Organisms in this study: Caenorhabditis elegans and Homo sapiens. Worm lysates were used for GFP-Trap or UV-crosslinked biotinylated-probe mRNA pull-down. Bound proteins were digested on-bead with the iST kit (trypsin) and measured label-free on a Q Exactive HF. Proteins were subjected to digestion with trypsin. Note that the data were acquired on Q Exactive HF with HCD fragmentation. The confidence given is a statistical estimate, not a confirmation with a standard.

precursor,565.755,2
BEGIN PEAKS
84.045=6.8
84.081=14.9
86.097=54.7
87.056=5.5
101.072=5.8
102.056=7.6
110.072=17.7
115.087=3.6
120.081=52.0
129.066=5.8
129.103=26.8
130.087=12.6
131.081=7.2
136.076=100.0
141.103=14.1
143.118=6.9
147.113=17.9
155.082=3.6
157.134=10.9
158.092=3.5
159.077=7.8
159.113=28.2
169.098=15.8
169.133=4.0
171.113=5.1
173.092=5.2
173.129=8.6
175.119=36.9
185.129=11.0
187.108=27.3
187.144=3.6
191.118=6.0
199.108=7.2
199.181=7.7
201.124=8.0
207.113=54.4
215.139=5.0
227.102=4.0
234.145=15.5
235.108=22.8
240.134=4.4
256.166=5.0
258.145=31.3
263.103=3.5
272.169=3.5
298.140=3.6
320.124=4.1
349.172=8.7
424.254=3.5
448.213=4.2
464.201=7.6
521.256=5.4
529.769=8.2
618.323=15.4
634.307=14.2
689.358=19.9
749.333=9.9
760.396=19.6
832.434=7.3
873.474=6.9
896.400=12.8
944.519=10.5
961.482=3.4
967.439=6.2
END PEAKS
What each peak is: 84.081 [K-NH3 immonium], 86.097 [L/I immonium], 120.081 [F immonium], 129.103 [y1-H2O], 130.087 [y1-NH3], 136.076 [Y immonium], 143.118 [internal-GL-CO], 147.113 [y1], 171.113 [internal-GL], 207.113 [a2], 234.145 [y2], 235.108 [b2], 263.103 [internal-FD], 320.124 [internal-FDG], 349.172 [y3], 464.201 [y4], 634.307 [y6], 749.333 [y7], 896.400 [y8], 967.439 [y9]
Peptide call: YAFDGLDDSK (secure, 99%)
Molecular formula: C50H71N11O19 | Monoisotopic mass: 1129.4928 Da | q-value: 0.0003 | Source protein: CUB domain-containing protein (CELE_R10H10.3, Q21916) | Observed mass: 1129.495 Da | Residues whose order the peaks leave open: G5-L6